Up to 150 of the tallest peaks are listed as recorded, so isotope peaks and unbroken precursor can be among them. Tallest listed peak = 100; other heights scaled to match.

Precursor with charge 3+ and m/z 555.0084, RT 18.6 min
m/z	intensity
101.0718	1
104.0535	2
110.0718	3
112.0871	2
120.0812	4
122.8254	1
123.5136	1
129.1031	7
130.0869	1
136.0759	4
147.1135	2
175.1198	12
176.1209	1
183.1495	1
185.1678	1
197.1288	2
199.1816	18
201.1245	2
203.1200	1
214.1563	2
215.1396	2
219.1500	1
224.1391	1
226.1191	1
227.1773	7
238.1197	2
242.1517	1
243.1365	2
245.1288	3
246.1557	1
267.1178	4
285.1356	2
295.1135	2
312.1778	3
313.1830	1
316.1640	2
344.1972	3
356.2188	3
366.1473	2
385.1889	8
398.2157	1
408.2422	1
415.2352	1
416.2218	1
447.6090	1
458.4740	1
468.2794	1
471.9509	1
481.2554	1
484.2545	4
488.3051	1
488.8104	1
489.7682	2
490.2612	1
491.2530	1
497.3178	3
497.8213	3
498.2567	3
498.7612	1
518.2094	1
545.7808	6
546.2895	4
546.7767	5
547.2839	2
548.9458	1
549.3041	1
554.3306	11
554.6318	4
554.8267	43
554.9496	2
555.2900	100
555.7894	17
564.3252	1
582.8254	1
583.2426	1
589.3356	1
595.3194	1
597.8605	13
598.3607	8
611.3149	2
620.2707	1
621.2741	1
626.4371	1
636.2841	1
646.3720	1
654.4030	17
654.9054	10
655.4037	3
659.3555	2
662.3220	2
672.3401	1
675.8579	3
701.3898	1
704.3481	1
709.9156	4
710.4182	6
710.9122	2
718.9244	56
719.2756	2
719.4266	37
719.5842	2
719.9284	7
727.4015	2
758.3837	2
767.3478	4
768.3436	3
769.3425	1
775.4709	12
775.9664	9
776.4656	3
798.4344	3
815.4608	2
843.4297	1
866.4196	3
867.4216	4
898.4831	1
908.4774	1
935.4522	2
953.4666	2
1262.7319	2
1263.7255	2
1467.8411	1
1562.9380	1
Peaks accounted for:
175.1198,y1 +R
626.4371,y5
497.3178,y8^2 +PNR
597.8605,y10^2 +SN
654.4030,y11^2 +L
718.9244,y12^2 +E
775.4709,y13^2 +L
227.1773,b2 +LL
356.2188,b3 +E
709.9156,y12-H2O^2
710.4182,y12-NH3^2
199.1816,a2
201.1245,internal-LS
215.1396,internal-LE-CO
243.1365,internal-LE
112.0871,immonium R-NH3
176.1209,y1 M+1
497.8213,y8^2 M+1
598.3607,y10^2 M+1
654.9054,y11^2 M+1
655.4037,y11^2 M+2
719.4266,y12^2 M+1
719.9284,y12^2 M+2
775.9664,y13^2 M+1
776.4656,y13^2 M+2
Shortlist: {"LLELSNPNRPLLKR": "firm"}
PTMs: none
Chemical formula: C74H131N23O20
Calculated mass: 1661.9941 Da
Error: +5.6 ppm
Bonds covered: 7 of 13
Taxon: Acididesulfobacillus acetoxydans
Neutral mass: 1662.003 Da
Residues whose order the peaks leave open: S5-N6, P7-R9, P10-K13

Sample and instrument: Organism(s): Acididesulfobacillus acetoxydans. Digestion: trypsin. The spectra come from Orbitrap Exploris 480, and fragmentation was by HCD.